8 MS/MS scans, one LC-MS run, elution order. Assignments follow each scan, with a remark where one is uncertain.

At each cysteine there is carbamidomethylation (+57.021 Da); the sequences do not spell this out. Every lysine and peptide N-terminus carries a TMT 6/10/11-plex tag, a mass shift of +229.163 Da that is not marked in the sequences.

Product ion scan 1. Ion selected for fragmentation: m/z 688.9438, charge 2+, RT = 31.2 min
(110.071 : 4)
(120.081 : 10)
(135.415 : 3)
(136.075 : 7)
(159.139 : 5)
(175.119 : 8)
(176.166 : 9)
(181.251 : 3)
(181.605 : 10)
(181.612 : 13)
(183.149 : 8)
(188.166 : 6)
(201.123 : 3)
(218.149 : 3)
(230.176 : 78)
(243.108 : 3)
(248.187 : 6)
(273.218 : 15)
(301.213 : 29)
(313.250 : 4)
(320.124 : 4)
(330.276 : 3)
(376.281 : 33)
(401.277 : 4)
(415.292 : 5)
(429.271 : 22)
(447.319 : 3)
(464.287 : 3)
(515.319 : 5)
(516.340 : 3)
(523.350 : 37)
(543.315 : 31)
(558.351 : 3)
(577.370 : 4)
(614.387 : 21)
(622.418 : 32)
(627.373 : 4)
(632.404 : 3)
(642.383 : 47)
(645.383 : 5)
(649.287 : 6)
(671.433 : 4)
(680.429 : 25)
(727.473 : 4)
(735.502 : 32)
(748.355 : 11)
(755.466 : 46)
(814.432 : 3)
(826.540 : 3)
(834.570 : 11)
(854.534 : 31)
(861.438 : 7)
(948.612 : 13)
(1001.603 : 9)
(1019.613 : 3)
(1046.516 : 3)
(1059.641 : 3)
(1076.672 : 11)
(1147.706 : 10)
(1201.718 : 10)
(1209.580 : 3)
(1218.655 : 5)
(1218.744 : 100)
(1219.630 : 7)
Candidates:
#1 AQNVIVFK (confidence 99%)
Theoretical neutral mass: 1375.8593 Da; Precursor error: +10.0 ppm; Share of listed intensity explained: 56%; Backbone bonds with an ion: 7 of 7; Organism: Escherichia coli; Observed mass: 1375.873 Da
What each peak is: b4 642.383 | b5 755.466 | y2 523.350 | y1 376.281 | y3 622.418 | y4 735.502 | b3 543.315 | b6 854.534 | b1 301.213 | prec-NH3++ 680.429 | b2 429.271 | a4 614.387 | a1 273.218 | y6 948.612 | y7 1076.672 | y5 834.570 | F immonium 120.081 | b7 1001.603 | a3 515.319 | a5 727.473 | a2 401.277 | a6 826.540 | internal QN 243.108 | y7-NH3 1059.641

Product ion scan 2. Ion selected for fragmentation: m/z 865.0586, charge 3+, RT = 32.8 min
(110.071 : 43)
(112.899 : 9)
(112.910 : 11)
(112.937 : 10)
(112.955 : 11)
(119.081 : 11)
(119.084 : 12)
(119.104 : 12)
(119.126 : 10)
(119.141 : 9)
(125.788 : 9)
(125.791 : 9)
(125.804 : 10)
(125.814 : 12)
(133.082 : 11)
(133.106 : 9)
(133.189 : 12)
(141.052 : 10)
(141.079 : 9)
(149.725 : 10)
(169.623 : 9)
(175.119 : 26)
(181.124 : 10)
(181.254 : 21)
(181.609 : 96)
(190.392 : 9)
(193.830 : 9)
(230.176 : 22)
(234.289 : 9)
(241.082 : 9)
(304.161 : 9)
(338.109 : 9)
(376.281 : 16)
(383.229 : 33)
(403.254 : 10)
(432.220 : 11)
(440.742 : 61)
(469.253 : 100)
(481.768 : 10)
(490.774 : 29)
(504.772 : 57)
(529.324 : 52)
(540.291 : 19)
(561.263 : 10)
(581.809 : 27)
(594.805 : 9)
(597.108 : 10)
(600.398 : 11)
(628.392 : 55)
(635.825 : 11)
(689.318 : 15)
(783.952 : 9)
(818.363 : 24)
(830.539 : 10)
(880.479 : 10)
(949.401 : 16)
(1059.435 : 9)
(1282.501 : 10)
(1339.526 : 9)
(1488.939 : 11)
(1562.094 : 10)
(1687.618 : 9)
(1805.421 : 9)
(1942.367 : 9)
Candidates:
#1 IGEVHDGAATM[+15.9949]DWM[+15.9949]EQEQER (confidence 80%)
#2 IGEVHDGAATM[+15.9949]DW[+15.9949]MEQEQER (confidence 15%)
#3 IGEVHDGAATMDW[+15.9949]M[+15.9949]EQEQER (confidence 5%)
The doubt is over which residue is modified.
Organism: Escherichia coli; Observed mass: 2592.154 Da
What each peak is for the first candidate: b7++ 469.253 | b6++ 440.742 | b8++ 504.772 | b4 628.392 | b3 529.324 | H immonium 110.071 | b5++ 383.229 | b10-H2O++ 581.809 | y1 175.119 | y6 818.363 | b9++ 540.291 | y5 689.318 | a4 600.398 | y3 432.220 | y4 561.263 | b6 880.479 | y2 304.161

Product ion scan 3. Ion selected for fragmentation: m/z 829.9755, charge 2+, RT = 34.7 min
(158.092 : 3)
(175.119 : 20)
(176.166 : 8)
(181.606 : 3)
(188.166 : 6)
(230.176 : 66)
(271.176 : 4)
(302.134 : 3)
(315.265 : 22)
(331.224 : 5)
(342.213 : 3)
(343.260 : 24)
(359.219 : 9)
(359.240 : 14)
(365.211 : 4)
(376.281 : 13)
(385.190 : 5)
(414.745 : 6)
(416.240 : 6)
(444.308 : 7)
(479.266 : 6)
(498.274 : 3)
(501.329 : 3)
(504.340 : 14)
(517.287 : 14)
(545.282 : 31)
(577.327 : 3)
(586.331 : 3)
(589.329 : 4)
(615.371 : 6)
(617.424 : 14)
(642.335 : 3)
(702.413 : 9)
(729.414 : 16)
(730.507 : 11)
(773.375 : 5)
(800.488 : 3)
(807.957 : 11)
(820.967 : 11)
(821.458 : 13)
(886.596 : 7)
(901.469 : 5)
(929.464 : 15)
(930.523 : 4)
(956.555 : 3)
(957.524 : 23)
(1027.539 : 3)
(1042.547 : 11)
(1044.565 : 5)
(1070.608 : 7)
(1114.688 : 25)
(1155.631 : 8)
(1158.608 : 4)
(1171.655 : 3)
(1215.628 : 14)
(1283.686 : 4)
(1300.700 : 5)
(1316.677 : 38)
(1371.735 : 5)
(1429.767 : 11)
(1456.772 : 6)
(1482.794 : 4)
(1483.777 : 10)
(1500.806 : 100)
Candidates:
#1 EGEPMGVIIQK (confidence 90%)
Theoretical neutral mass: 1657.9479 Da; Precursor error: -6.9 ppm; Share of listed intensity explained: 30%; Backbone bonds with an ion: 9 of 10; Organism: Escherichia coli; Observed mass: 1657.936 Da
What each peak is: b3 545.282 | y8 1114.688 | b7 929.464 | y2 504.340 | y3 617.424 | a3 517.287 | prec-NH3++ 821.458 | y1 376.281 | b8 1042.547 | prec-H2O++ 820.967 | y4 730.507 | b1 359.219 | b9 1155.631 | y6 886.596 | b2 416.240 | a7 901.469 | a1 331.224 | b5 773.375 | b10 1283.686 | b4 642.335

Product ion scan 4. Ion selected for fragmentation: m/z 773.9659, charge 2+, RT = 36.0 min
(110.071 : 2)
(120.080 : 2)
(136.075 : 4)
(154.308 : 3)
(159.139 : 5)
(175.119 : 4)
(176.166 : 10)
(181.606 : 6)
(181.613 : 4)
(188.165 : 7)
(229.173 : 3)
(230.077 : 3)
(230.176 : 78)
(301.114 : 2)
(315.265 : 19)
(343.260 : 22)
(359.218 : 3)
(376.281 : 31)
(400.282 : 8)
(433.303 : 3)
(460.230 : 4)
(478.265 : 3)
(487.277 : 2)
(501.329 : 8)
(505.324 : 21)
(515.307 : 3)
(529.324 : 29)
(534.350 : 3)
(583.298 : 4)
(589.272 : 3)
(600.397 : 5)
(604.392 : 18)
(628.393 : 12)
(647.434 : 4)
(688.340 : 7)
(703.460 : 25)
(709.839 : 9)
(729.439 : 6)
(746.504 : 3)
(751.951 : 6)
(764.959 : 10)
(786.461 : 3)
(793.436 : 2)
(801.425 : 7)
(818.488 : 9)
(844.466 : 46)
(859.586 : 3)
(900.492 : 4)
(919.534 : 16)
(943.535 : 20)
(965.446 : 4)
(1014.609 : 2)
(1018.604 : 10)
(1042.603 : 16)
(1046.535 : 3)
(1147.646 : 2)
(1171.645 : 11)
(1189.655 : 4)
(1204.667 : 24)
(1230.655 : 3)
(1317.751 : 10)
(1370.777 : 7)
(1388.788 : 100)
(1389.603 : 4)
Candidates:
#1 DDEVIVLTGK (confidence 90%)
Theoretical neutral mass: 1545.9020 Da; Precursor error: +9.9 ppm; Share of listed intensity explained: 13%; Backbone bonds with an ion: 8 of 9; Organism: Escherichia coli; Observed mass: 1545.917 Da
What each peak is: y1 376.281 | b9 1171.645 | prec-H2O++ 764.959 | b4 688.340 | b5 801.425 | b6 900.492 | b2 460.230 | y4 647.434 | y2 433.303 | b3 589.272 | y6 859.586 | y3 534.350 | y5 746.504

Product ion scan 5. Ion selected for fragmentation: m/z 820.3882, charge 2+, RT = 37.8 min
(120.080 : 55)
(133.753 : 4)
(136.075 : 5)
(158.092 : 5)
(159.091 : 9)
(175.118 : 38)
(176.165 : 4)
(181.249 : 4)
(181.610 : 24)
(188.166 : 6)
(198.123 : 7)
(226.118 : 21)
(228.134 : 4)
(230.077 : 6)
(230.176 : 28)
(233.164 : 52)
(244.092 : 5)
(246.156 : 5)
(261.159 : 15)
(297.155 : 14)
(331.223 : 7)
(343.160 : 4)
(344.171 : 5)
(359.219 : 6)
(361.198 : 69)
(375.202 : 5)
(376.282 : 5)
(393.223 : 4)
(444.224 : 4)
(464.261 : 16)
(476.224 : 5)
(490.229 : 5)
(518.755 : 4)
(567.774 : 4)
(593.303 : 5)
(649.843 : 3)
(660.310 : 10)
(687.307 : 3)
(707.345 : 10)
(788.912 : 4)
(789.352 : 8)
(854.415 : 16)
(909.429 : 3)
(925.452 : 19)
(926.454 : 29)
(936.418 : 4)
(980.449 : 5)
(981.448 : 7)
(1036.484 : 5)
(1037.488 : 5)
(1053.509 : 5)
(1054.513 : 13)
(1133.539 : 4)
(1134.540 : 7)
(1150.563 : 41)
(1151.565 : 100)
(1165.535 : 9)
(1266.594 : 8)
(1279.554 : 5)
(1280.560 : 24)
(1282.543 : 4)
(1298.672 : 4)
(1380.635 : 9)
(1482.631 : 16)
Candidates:
#1 EGEDEFLDDWR (confidence 99%)
Theoretical neutral mass: 1638.7365 Da; Precursor error: +15.5 ppm; Share of listed intensity explained: 28%; Backbone bonds with an ion: 7 of 10; Organism: Escherichia coli; Observed mass: 1638.762 Da
What each peak is: y2 361.198 | F immonium 120.080 | y1 175.118 | b4 660.310 | W immonium 159.091 | b5 789.352 | a1 331.223 | b1 359.219 | y3 476.224 | y7 980.449 | b9 1279.554 | y2-NH3 344.171 | y1-NH3 158.092 | b6 936.418 | y5-NH3 687.307

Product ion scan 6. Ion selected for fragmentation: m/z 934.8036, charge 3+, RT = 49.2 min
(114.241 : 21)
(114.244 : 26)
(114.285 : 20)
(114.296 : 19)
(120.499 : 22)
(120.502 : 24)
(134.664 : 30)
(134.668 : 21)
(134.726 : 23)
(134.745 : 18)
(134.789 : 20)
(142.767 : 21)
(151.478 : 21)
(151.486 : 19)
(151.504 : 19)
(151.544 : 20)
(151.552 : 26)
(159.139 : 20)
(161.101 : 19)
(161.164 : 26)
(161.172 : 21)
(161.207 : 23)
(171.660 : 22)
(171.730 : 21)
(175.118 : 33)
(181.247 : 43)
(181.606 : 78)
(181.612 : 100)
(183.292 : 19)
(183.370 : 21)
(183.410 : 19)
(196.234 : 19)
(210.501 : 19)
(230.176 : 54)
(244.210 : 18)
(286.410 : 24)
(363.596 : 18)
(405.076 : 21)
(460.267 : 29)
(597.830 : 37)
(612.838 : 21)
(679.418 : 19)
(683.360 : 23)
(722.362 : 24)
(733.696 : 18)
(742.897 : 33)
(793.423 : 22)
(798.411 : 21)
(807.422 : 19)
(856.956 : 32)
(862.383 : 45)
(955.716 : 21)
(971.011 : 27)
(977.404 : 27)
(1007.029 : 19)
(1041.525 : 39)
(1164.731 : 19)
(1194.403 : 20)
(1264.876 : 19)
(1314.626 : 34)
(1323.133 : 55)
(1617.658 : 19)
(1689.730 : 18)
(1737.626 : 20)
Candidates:
#1 TEFDKDNGFTVLDACQVNDR (confidence 90%)
Theoretical neutral mass: 2801.3696 Da; Precursor error: +6.9 ppm; Share of listed intensity explained: 21%; Backbone bonds with an ion: 9 of 19; Organism: Escherichia coli; Observed mass: 2801.389 Da
What each peak is: y7 862.383 | b6++ 597.830 | b19++ 1314.626 | y1 175.118 | b11++ 856.956 | b2 460.267 | b13++ 971.011 | y8 977.404 | b4 722.362 | b8++ 683.360 | b10-H2O++ 798.411 | b10++ 807.422

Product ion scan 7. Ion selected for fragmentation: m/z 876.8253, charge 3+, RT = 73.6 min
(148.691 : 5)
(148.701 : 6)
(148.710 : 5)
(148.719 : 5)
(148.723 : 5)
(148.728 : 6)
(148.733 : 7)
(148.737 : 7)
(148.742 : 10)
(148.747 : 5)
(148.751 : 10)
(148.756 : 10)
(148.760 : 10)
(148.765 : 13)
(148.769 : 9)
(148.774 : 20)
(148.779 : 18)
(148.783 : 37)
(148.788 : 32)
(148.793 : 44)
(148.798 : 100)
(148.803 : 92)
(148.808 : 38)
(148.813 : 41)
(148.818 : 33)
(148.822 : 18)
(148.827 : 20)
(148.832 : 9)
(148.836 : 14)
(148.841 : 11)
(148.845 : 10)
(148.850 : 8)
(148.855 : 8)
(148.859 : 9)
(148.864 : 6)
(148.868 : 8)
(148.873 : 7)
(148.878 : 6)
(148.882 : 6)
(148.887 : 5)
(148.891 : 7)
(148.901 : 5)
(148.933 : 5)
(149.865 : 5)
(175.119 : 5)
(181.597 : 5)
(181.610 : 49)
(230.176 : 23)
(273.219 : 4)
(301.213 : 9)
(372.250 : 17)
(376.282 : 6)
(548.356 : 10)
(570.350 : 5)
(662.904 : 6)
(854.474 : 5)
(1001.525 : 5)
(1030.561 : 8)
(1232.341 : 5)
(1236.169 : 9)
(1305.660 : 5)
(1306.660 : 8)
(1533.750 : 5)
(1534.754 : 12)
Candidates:
#1 AAPTPAKPMGPNDYMVIGLAR (confidence 90%)
Theoretical neutral mass: 2627.4333 Da; Precursor error: +7.9 ppm; Share of listed intensity explained: 7%; Backbone bonds with an ion: 6 of 20; Organism: Escherichia coli; Observed mass: 2627.454 Da
What each peak is: b2 372.250 | b7++ 548.356 | b1 301.213 | y12 iso1 1306.660 | b4 570.350 | y12 1305.660 | y14 1533.750 | y1 175.119 | a1 273.219

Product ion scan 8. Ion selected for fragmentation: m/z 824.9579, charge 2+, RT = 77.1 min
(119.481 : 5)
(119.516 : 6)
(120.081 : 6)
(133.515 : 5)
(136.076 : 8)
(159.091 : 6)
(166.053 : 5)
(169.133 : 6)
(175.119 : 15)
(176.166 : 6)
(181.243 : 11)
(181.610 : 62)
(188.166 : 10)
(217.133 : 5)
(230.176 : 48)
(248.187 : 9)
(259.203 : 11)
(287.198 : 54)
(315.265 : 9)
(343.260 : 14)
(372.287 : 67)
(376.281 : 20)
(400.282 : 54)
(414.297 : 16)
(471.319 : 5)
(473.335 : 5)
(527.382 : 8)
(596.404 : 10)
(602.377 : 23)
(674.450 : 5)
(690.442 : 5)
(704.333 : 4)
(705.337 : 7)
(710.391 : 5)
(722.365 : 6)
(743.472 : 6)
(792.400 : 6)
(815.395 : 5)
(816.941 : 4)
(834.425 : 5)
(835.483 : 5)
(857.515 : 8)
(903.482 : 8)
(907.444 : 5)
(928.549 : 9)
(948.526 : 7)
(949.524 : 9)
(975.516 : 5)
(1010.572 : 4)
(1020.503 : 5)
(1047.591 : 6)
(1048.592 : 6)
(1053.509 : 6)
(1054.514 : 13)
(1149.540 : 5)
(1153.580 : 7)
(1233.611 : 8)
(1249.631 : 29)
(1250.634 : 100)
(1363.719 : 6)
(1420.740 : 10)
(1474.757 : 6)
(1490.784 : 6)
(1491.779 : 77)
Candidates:
#1 GIPVFNAPFSNTR (confidence 98%)
Theoretical neutral mass: 1647.8936 Da; Precursor error: +4.6 ppm; Share of listed intensity explained: 24%; Backbone bonds with an ion: 6 of 12; Organism: Escherichia coli; Observed mass: 1647.901 Da
What each peak is: a2 372.287 | b2 400.282 | y11 1249.631 | y1 175.119 | b4 596.404 | b7 928.549 | b6 857.515 | y9 1053.509 | y7 792.400 | b5 743.472 | F immonium 120.081 | y6-NH3 704.333
Probably mixed in: IALFCNVPEK, 2+, precursor 824.99. Ions: y3 602.377 | b4 674.450 | b6 948.526 | y6 975.516 | b7 1047.591

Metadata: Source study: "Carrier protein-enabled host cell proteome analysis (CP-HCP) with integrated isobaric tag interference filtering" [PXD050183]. The specimen is from Escherichia coli. Sample details: strain: DH5-alpha; material: cell lysate digest; medium: LB broth. The protease here was trypsin. Peptides were fragmented with HCD and the spectra were recorded on Orbitrap Fusion.